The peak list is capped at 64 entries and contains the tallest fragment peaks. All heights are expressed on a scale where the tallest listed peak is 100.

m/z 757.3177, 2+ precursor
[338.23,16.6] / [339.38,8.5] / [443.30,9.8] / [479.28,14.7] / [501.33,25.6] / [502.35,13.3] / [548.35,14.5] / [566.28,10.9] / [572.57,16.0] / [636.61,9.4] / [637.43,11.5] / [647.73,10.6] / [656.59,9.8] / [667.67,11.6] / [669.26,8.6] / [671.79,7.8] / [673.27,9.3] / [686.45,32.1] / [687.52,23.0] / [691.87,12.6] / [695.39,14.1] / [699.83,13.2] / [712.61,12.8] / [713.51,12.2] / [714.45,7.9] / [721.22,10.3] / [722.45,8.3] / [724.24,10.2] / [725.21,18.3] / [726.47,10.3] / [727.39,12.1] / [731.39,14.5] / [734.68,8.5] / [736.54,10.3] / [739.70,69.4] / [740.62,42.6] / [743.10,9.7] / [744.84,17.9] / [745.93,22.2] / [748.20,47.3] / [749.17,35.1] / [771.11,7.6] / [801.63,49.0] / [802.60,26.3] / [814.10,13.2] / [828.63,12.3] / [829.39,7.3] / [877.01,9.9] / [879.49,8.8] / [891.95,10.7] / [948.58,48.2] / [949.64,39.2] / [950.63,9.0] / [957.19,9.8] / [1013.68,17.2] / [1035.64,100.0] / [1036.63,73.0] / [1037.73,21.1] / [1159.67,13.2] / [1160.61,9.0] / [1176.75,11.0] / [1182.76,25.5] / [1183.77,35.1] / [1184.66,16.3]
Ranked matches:
#1 N[+0.9840]SEFSFDNAYYR	confident
Chemical formula: C68H88N16O24
Intensity explained: 47%
Measured neutral mass: 1512.621 Da
Peak annotations:
[338.23,16.6] = y2 / [339.38,8.5] = unknown / [443.30,9.8] = unknown / [479.28,14.7] = b4 / [501.33,25.6] = y3 / [502.35,13.3] = unknown / [548.35,14.5] = b5-H2O / [566.28,10.9] = b5 / [572.57,16.0] = y4 / [636.61,9.4] = unknown / [637.43,11.5] = unknown / [647.73,10.6] = unknown / [656.59,9.8] = y10++ / [667.67,11.6] = unknown / [669.26,8.6] = unknown / [671.79,7.8] = unknown / [673.27,9.3] = unknown / [686.45,32.1] = y5 / [687.52,23.0] = unknown / [691.87,12.6] = unknown / [695.39,14.1] = b6-H2O / [699.83,13.2] = unknown / [712.61,12.8] = unknown / [713.51,12.2] = unknown / [714.45,7.9] = unknown / [721.22,10.3] = unknown / [722.45,8.3] = unknown / [724.24,10.2] = unknown / [725.21,18.3] = unknown / [726.47,10.3] = unknown / [727.39,12.1] = unknown / [731.39,14.5] = unknown / [734.68,8.5] = unknown / [736.54,10.3] = unknown / [739.70,69.4] = unknown / [740.62,42.6] = unknown / [743.10,9.7] = unknown / [744.84,17.9] = unknown / [745.93,22.2] = unknown / [748.20,47.3] = p-H2O++ / [749.17,35.1] = unknown / [771.11,7.6] = unknown / [801.63,49.0] = y6 / [802.60,26.3] = y6 isotope / [814.10,13.2] = unknown / [828.63,12.3] = b7 / [829.39,7.3] = unknown / [877.01,9.9] = unknown / [879.49,8.8] = unknown / [891.95,10.7] = unknown / [948.58,48.2] = y7 / [949.64,39.2] = unknown / [950.63,9.0] = unknown / [957.19,9.8] = unknown / [1013.68,17.2] = b9 / [1035.64,100.0] = y8 / [1036.63,73.0] = y8 isotope / [1037.73,21.1] = unknown / [1159.67,13.2] = b10-NH3 / [1160.61,9.0] = b10-NH3 isotope / [1176.75,11.0] = b10 / [1182.76,25.5] = y9 / [1183.77,35.1] = unknown / [1184.66,16.3] = unknown

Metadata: Sample organism: Selaginella moellendorffii. Proteins were proteolysed with trypsin. MS/MS acquired on Orbitrap Fusion Lumos. Fragments were measured at unit resolution, so match them within 0.5 m/z.